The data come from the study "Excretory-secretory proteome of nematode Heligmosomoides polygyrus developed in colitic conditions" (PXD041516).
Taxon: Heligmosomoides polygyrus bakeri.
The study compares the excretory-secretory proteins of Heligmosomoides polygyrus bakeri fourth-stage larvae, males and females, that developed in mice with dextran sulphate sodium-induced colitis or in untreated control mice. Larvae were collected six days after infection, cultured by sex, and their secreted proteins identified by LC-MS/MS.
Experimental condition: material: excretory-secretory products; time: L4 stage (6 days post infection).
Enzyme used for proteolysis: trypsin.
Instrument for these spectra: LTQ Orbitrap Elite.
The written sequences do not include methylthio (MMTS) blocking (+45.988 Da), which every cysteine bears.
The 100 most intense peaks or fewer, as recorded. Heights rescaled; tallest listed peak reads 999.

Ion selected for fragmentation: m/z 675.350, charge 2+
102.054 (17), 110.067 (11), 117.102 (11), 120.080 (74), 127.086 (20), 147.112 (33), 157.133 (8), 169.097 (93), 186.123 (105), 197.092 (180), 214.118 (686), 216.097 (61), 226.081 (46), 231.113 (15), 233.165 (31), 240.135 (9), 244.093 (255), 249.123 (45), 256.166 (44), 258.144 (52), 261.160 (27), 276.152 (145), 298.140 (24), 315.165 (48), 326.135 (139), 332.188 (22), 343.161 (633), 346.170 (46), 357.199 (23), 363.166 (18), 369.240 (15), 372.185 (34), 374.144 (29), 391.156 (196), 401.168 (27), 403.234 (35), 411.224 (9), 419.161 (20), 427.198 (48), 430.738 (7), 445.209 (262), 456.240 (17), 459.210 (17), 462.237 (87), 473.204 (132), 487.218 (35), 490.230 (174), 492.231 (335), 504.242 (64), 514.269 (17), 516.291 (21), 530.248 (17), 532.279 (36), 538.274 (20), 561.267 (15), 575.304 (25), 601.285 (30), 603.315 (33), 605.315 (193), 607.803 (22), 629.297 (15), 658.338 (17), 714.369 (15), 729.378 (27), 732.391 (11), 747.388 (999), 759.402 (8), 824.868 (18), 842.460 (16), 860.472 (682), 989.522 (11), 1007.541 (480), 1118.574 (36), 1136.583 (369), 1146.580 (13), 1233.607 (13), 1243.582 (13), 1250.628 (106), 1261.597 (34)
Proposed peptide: VNEFIAAITDEK - confident
Modifications: none
Chemical formula: C60H96N14O21
Theoretical neutral mass: 1348.6874 Da
Matched intensity: 82%
Bonds covered: 9 of 11
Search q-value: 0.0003
Measured neutral mass: 1348.685 Da
Residues whose order the peaks leave open: T9-D10
Assigned peaks: imm(E) = 102.054, imm(F) = 120.080, y1 = 147.112, a2 = 186.123, b2-NH3 = 197.092, b2 = 214.118, internal NE-CO = 216.097, internal NE-H2O = 226.081, internal FI-CO = 233.165, internal NE = 244.093, internal IAA = 256.166, y2-H2O = 258.144, internal FI = 261.160, y2 = 276.152, a3 = 315.165, b3-NH3 = 326.135, b3 = 343.161, internal FIAA = 403.234, y8(2+) = 430.738, internal ITDE = 459.210, a4 = 462.237, b4-NH3 = 473.204, b4 = 490.230, y4 = 492.231, internal NEFI = 504.242, b5 = 603.315, y5 = 605.315, y6-H2O = 658.338, y7-H2O = 729.378, y7 = 747.388, y8-H2O = 842.460, y8 = 860.472, y9-H2O = 989.522, y9 = 1007.541, y10-H2O = 1118.574, y10 = 1136.583, y11-NH3 = 1233.607, y11 = 1250.628